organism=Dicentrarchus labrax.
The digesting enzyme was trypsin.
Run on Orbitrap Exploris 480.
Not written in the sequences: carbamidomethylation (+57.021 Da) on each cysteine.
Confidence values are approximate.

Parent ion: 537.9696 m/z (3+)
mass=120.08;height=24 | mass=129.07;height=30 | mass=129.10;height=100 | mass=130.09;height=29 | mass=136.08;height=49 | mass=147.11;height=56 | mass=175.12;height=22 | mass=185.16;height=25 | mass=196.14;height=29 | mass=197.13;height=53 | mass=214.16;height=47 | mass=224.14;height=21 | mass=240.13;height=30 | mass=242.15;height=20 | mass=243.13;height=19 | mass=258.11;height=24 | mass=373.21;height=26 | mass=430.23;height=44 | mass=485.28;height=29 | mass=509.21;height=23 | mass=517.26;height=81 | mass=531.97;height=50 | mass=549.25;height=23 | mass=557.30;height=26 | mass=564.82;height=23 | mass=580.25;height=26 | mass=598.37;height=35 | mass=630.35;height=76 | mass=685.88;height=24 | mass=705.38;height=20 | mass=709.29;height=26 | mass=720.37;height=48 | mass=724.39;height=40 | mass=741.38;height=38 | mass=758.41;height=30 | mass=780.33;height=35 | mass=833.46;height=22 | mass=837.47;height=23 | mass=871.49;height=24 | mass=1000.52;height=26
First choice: QLLEKELQLSGPEK - very high, 99%
PTMs: none | Elemental formula: C71H122N18O24 | Precursor mass error: -0.6 ppm | Matched intensity: 57% | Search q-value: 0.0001 | Source protein: Inter-alpha-trypsin inhibitor heavy chain 3b, tandem duplicate 1 (LOC127372346, A0A8P4KPX1) | Protein positions: 536-549 | Measured neutral mass: 1610.887 Da | Order not shown by the fragments: Q1-L2, L3-E4, P12-E13
Peaks accounted for: 147.11 [y1] | 373.21 [y3] | 430.23 [y4] | 517.26 [y5] | 630.35 [y6] | 758.41 [y7] | 871.49 [y8] | 1000.52 [y9] | 564.82 [y10^2] | 685.88 [y12^2] | 242.15 [b2] | 129.10 [y1-H2O] | 130.09 [y1-NH3] | 741.38 [y7-NH3] | 224.14 [b2-H2O] | 724.39 [b6-NH3] | 837.47 [b7-NH3] | 214.16 [a2] | 531.97 [precursor-H2O^3] | 243.13 [internal-LE]
Likely also present: RALSEYLAEASSCR (3+, m/z 538.26): 175.12 [y1] | 509.21 [y4] | 557.30 [b5] | 580.25 [y5] | 709.29 [y6] | 720.37 [b6] | 780.33 [y7] | 833.46 [b7]